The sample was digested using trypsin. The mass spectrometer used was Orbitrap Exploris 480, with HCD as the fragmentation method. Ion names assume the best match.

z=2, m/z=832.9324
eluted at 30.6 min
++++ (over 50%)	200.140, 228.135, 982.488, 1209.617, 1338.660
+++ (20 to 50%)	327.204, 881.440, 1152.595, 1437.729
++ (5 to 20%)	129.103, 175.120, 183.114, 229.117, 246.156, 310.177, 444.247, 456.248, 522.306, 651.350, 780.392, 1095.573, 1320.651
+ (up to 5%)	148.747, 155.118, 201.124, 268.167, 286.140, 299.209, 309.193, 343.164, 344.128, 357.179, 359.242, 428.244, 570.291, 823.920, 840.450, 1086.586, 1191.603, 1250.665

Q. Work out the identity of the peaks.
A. [(175.120, "y1 +R"), (246.156, "y2 +A"), (359.242, "y3 +L"), (522.306, "y4 +Y"), (651.350, "y5 +E"), (780.392, "y6 +E"), (881.440, "y7 +T"), (982.488, "y8 +T"), (1095.573, "y9 +L"), (1152.595, "y10 +G"), (1209.617, "y11 +G"), (1338.660, "y12 +E"), (1437.729, "y13 +V"), (228.135, "b2 +NL"), (327.204, "b3 +V"), (456.248, "b4 +E"), (570.291, "b6 +GG"), (1191.603, "y11-H2O"), (1320.651, "y12-H2O"), (309.193, "b3-H2O"), (310.177, "b3-NH3"), (200.140, "a2"), (299.209, "a3"), (823.920, "p-H2O++"), (286.140, "VEG internal"), (343.164, "VEGG internal"), (357.179, "EGGL internal")]

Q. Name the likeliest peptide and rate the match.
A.
  NLVEGGLTTEEYLAR (prob. 99%)

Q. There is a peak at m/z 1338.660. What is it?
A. m/z 1338.660 represents y12, namely the last 12 residues (EGGLTTEEYLAR), charge 1+.

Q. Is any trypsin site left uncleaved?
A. The peptide contains none.